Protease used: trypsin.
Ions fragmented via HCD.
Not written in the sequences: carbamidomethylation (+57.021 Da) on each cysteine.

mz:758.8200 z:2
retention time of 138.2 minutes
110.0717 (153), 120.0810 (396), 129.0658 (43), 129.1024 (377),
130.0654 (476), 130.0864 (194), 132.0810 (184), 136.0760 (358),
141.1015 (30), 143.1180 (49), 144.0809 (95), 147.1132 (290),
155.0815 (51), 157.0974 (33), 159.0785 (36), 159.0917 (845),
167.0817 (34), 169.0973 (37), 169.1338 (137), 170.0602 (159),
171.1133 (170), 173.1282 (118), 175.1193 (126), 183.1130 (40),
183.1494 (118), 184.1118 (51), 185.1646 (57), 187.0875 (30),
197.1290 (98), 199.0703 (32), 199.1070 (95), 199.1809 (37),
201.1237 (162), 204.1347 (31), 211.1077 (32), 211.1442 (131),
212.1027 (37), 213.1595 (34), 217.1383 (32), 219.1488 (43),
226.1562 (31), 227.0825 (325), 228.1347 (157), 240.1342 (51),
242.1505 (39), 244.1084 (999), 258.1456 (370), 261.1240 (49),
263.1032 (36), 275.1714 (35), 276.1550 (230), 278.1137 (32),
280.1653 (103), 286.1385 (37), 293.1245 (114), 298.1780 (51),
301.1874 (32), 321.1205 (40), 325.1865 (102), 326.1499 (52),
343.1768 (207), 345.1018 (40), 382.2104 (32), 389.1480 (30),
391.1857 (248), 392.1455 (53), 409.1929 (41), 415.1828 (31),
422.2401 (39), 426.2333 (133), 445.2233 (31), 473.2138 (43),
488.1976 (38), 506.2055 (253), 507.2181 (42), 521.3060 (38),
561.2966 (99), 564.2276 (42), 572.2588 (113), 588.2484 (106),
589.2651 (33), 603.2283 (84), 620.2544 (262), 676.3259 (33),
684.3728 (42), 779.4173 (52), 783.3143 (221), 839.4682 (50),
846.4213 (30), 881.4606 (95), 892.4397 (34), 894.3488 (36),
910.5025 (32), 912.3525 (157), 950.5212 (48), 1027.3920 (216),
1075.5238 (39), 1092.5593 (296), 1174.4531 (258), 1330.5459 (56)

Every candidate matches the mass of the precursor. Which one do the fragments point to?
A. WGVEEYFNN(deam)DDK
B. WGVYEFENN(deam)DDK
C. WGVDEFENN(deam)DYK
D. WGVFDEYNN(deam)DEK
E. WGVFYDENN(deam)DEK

D, that is, WGVFDEYNN(deam)DEK. The b and y ion matches total 5 for A, 6 for B, 6 for C, 12 for D and 10 for E.

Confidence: strong, 95%
Annotated peaks: 120.0810 is immonium F, 129.1024 is y1-H2O, 130.0864 is y1-NH3, 136.0760 is immonium Y, 147.1132 is y1, 157.0974 is GV internal, 159.0917 is immonium W, 244.1084 is b2, 258.1456 is y2-H2O, 263.1032 is FD internal, 276.1550 is y2, 278.1137 is YN internal, 343.1768 is b3, 345.1018 is NN(deam)D internal, 391.1857 is y3, 392.1455 is FDE internal, 488.1976 is y4-H2O, 506.2055 is y4, 603.2283 is y5-NH3, 620.2544 is y5, 783.3143 is y6, 894.3488 is y7-H2O, 912.3525 is y7, 1027.3920 is y8, 1174.4531 is y9, 1330.5459 is y11